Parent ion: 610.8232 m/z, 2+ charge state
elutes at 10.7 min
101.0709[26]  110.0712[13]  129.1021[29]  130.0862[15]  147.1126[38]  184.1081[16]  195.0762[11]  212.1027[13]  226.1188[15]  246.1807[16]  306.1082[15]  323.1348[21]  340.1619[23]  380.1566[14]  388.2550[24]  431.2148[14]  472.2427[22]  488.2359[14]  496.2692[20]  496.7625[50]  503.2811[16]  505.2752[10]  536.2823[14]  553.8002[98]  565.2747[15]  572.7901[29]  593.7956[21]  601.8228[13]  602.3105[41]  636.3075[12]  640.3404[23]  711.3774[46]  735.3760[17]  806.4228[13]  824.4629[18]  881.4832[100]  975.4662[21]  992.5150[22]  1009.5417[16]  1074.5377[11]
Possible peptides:
1. NPQGLAHDAAVK | 0.99
Elemental formula: C52H85N17O17; Calculated monoisotopic mass: 1219.6309 Da; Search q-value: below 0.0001; Protein match: Uncharacterized protein (Amuc_1473, B2UL22); Protein positions: 108-119; Species: Akkermansia muciniphila; Order not fixed by the main ion series: none
Labelled peaks: {"immonium Q": 101.0709, "immonium H": 110.0712, "y1-H2O": 129.1021, "y1-NH3": 130.0862, "y1": 147.1126, "a2": 184.1081, "b2-NH3": 195.0762, "b2": 212.1027, "int. PQ": 226.1188, "y2": 246.1807, "b3-NH3": 323.1348, "b3": 340.1619, "b4-NH3": 380.1566, "y4": 388.2550, "b10^2": 488.2359, "y10-H2O^2": 496.2692, "y10-NH3^2": 496.7625, "y5": 503.2811, "y10^2": 505.2752, "y11^2": 553.8002, "precursor-H2O^2": 601.8228, "precursor-NH3^2": 602.3105, "y6": 640.3404, "y7": 711.3774, "y8": 824.4629, "y9": 881.4832, "b10": 975.4662, "y10-NH3": 992.5150, "y10": 1009.5417, "b11": 1074.5377}

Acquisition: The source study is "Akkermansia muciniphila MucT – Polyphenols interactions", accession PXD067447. Biological source: Akkermansia muciniphila ATCC BAA-835. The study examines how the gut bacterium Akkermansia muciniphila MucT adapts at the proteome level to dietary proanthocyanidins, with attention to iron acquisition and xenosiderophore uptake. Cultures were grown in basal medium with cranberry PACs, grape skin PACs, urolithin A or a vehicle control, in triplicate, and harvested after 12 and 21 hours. Sample details: strain: MucT (ATCC BAA-835); material: cells; medium: basal medium; treatment: vehicle control; time: 21 h. The proteins had been digested by trypsin. Fragment spectra were generated by HCD and measured on Orbitrap Exploris 480.